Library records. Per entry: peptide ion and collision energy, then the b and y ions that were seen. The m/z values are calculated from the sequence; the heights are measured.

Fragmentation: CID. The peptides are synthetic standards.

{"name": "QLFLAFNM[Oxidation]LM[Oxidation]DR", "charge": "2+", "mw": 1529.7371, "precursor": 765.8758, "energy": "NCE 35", "peaks": [[242.150,5,"b2"],[290.146,7,"y2"],[389.218,16,"b3"],[406.175,1,"y6 2+"],[437.181,11,"y3"],[479.710,4,"y7 2+"],[502.302,11,"b4"],[515.228,5,"y8 2+"],[550.265,15,"y4"],[571.770,15,"y9 2+"],[573.340,16,"b5"],[645.305,33,"y10 2+"],[697.301,18,"y5"],[701.846,10,"y11 2+"],[720.408,19,"b6"],[811.344,68,"y6"],[834.451,5,"b7"],[958.412,100,"y7"],[981.486,3,"b8"],[1029.449,82,"y8"],[1094.570,6,"b9"],[1142.533,30,"y9"],[1241.606,6,"b10"],[1289.602,24,"y10"],[1356.633,4,"b11"]]}

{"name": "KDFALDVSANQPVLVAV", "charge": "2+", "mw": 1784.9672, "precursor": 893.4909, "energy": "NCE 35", "peaks": [[288.192,1,"y3"],[391.198,2,"b3"],[401.276,6,"y4"],[462.235,3,"b4"],[500.344,3,"y5"],[575.319,12,"b5"],[595.296,1,"b11 2+"],[597.397,16,"y6"],[643.822,2,"b12 2+"],[690.346,11,"b6"],[693.357,10,"b13 2+"],[725.456,8,"y7"],[749.899,45,"b14 2+"],[789.414,36,"b7"],[799.433,100,"b15 2+"],[834.951,70,"b16 2+"],[839.499,15,"y8"],[876.446,17,"b8"],[910.536,3,"y9"],[947.483,8,"b9"],[997.568,19,"y10"],[1061.526,9,"b10"],[1096.636,5,"y11"],[1189.585,22,"b11"],[1211.663,5,"y12"],[1286.638,2,"b12"],[1324.747,2,"y13"],[1385.706,11,"b13"],[1498.790,10,"b14"]]}

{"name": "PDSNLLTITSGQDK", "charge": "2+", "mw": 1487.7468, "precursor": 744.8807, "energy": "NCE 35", "peaks": [[213.087,1,"b2"],[262.140,4,"y2"],[300.119,6,"b3"],[374.695,3,"y7 2+"],[390.198,2,"y3"],[414.162,8,"b4"],[425.219,2,"y8 2+"],[447.220,11,"y4"],[527.246,24,"b5"],[534.252,28,"y5"],[538.303,2,"y10 2+"],[595.325,6,"y11 2+"],[635.299,64,"y6"],[638.841,2,"y12 2+"],[640.330,27,"b6"],[696.354,2,"y13 2+"],[849.431,100,"y8"],[854.462,8,"b8"],[955.509,5,"b9"],[962.515,74,"y9"],[1042.542,3,"b10"],[1075.599,11,"y10"],[1189.642,6,"y11"],[1227.622,2,"b12"],[1276.674,12,"y12"],[1342.649,7,"b13"],[1391.701,4,"y13"]]}

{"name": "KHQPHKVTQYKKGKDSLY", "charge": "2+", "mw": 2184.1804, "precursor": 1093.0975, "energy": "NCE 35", "peaks": [[394.220,7,"b3"],[624.336,3,"b10 2+"],[625.319,3,"y5"],[628.331,3,"b5"],[682.341,21,"y6"],[752.431,10,"b12 2+"],[756.426,7,"b6"],[780.942,4,"b13 2+"],[810.436,23,"y7"],[844.989,23,"b14 2+"],[847.965,6,"y14 2+"],[855.495,11,"b7"],[896.491,11,"y15 2+"],[902.502,89,"b15 2+"],[938.531,26,"y8"],[946.018,15,"b16 2+"],[956.542,6,"b8"],[960.521,9,"y16 2+"],[1002.560,100,"b17 2+"],[1029.050,85,"y17 2+"],[1084.601,17,"b9"],[1101.594,8,"y9"],[1229.652,1,"y10"],[1247.664,15,"b10"],[1330.700,27,"y11"],[1375.759,20,"b11"],[1429.769,15,"y12"],[1503.854,25,"b12"],[1557.864,6,"y13"],[1694.922,2,"y14"],[1791.975,39,"y15"]]}

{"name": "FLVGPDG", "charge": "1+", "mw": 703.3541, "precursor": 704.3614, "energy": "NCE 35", "peaks": [[261.160,3,"b2"],[288.119,52,"y3"],[345.140,79,"y4"],[360.228,4,"b3"],[417.250,7,"b4"],[444.209,100,"y5"],[514.302,4,"b5"],[557.293,2,"y6"],[629.329,29,"b6"]]}

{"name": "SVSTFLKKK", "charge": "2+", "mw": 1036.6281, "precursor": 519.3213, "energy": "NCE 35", "peaks": [[147.113,2,"y1"],[187.108,20,"b2"],[274.140,5,"b3"],[275.208,12,"y2"],[332.231,2,"y5 2+"],[375.187,2,"b4"],[382.755,5,"y6 2+"],[403.303,9,"y3"],[426.271,100,"y7 2+"],[446.269,5,"b8 2+"],[475.805,13,"y8 2+"],[635.340,5,"b6"],[663.455,20,"y5"],[763.435,6,"b7"],[764.503,21,"y6"],[851.535,83,"y7"],[891.530,40,"b8"]]}

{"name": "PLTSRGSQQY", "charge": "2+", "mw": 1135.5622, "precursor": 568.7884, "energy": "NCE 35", "peaks": [[182.081,3,"y1"],[211.144,14,"b2"],[310.140,9,"y2"],[312.192,6,"b3"],[413.196,6,"y7 2+"],[414.222,8,"b8 2+"],[438.198,3,"y3"],[478.251,100,"b9 2+"],[525.230,3,"y4"],[555.325,11,"b5"],[582.252,3,"y5"],[612.346,5,"b6"],[699.378,14,"b7"],[738.353,5,"y6"],[825.385,16,"y7"],[827.437,50,"b8"],[926.433,78,"y8"],[955.496,9,"b9"],[1039.517,8,"y9"]]}

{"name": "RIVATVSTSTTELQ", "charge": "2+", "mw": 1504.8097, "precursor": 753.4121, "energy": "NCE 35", "peaks": [[260.160,5,"y2"],[270.192,1,"b2"],[369.261,9,"b3"],[389.203,2,"y3"],[440.298,8,"b4"],[490.251,3,"y4"],[508.790,2,"b10 2+"],[541.346,21,"b5"],[559.314,2,"b11 2+"],[591.298,6,"y5"],[623.836,48,"b12 2+"],[640.414,66,"b6"],[678.330,8,"y6"],[680.378,100,"b13 2+"],[727.446,38,"b7"],[779.378,4,"y7"],[828.494,23,"b8"],[866.410,22,"y8"],[915.526,16,"b9"],[965.479,5,"y9"],[1016.573,17,"b10"],[1066.526,4,"y10"],[1117.621,17,"b11"],[1137.563,4,"y11"],[1236.632,1,"y12"],[1246.664,33,"b12"],[1359.748,19,"b13"]]}

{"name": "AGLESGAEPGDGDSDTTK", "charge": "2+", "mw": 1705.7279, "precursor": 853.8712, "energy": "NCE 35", "peaks": [[349.208,1,"y3"],[371.193,2,"b4"],[458.225,1,"b5"],[515.246,1,"b6"],[551.267,4,"y5"],[586.283,6,"b7"],[715.326,35,"b8"],[723.316,7,"y7"],[733.300,3,"y15 2+"],[789.842,2,"y16 2+"],[812.378,2,"b9"],[838.342,2,"y8"],[895.364,3,"y9"],[984.427,4,"b11"],[992.417,100,"y10"],[1121.459,14,"y11"],[1156.475,2,"b13"],[1192.496,5,"y12"],[1249.518,8,"y13"],[1336.550,9,"y14"],[1358.534,1,"b15"]]}

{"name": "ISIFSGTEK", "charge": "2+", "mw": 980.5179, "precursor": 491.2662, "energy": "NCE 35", "peaks": [[147.113,2,"y1"],[201.123,34,"b2"],[261.132,3,"y5 2+"],[276.155,1,"y2"],[314.207,5,"b3"],[377.203,11,"y3"],[391.208,47,"y7 2+"],[434.225,16,"y4"],[461.276,11,"b4"],[521.257,31,"y5"],[548.308,3,"b5"],[605.329,2,"b6"],[668.325,81,"y6"],[706.377,1,"b7"],[781.409,100,"y7"],[835.420,2,"b8"],[868.441,32,"y8"]]}

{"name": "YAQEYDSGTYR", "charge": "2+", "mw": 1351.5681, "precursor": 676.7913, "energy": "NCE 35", "peaks": [[235.108,7,"b2"],[338.182,10,"y2"],[363.166,16,"b3"],[431.190,4,"y7 2+"],[439.230,9,"y3"],[492.209,30,"b4"],[496.251,24,"y4"],[559.741,82,"y9 2+"],[583.283,42,"y5"],[595.260,9,"y10 2+"],[655.272,26,"b5"],[698.310,73,"y6"],[770.299,19,"b6"],[857.331,9,"b7"],[861.374,100,"y7"],[914.353,3,"b8"],[990.416,90,"y8"],[1015.400,6,"b9"],[1118.475,22,"y9"],[1178.464,3,"b10"],[1189.512,4,"y10"]]}